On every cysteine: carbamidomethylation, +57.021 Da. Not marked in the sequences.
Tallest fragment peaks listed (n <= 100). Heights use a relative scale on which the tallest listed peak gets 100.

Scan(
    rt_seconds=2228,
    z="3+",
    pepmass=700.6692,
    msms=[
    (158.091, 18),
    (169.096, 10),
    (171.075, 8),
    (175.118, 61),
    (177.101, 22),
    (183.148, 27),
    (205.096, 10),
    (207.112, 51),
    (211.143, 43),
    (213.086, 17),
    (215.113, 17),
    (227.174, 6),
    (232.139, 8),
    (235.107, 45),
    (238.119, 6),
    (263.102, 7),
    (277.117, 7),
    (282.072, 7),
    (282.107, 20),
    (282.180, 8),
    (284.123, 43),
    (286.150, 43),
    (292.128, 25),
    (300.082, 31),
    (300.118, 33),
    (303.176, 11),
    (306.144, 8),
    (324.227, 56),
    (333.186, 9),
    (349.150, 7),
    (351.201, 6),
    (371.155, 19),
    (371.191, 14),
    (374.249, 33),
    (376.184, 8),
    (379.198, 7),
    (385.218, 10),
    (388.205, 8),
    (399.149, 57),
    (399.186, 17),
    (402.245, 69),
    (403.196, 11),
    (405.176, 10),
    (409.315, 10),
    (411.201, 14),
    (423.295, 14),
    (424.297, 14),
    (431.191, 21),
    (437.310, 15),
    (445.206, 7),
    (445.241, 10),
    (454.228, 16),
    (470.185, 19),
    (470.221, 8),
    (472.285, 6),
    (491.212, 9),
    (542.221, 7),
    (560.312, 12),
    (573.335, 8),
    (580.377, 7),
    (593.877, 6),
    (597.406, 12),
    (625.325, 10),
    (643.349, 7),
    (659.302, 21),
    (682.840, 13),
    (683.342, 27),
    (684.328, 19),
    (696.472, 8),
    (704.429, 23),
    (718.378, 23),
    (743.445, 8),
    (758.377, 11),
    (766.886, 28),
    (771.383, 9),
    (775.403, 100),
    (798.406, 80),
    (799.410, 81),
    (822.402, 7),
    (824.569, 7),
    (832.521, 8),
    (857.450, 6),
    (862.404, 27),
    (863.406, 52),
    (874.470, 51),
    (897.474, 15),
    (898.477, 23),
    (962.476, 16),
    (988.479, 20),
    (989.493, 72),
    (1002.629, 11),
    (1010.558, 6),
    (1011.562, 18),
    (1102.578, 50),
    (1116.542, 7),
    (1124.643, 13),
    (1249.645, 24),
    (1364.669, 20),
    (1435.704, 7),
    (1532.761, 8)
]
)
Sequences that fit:
- YAGFEPAN[+0.9840]FLDVGGTADAKR	confident, 99%
Share of listed intensity explained: 39%
Protein: Succinate--CoA ligase [ADP-forming] subunit beta (sucC, A5FHX8)
Residues: 287-306
Species: Flavobacterium johnsoniae
Marked peaks:
175.118 → y1
374.249 → y3
560.312 → y5
718.378 → y7
775.403 → y8
388.205 → y8++
874.470 → y9
989.493 → y10
1102.578 → y11
1249.645 → y12
625.325 → y12++
1364.669 → y13
682.840 → y13++
1435.704 → y14
1532.761 → y15
766.886 → y15++
235.107 → b2
292.128 → b3
158.091 → y1-NH3
643.349 → y6-H2O
758.377 → y8-NH3
379.198 → y8-H2O++
857.450 → y9-NH3
822.402 → y16-H2O++
207.112 → a2
284.123 → internal PAN[+0.9840]
376.184 → internal N[+0.9840]FL
405.176 → internal AGFE
431.191 → internal GFEP
445.206 → internal FEPA
491.212 → internal N[+0.9840]FLD
659.302 → internal PAN[+0.9840]FLD

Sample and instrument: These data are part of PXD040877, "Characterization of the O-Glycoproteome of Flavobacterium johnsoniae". Organism(s): Flavobacterium johnsoniae UW101. Experimental condition: strain: UW101; material: soluble fraction; extract: SDS-PAGE gel bands, trypsin digest. The protein sample was treated with trypsin for digestion. Spectrometer: Orbitrap Fusion Lumos.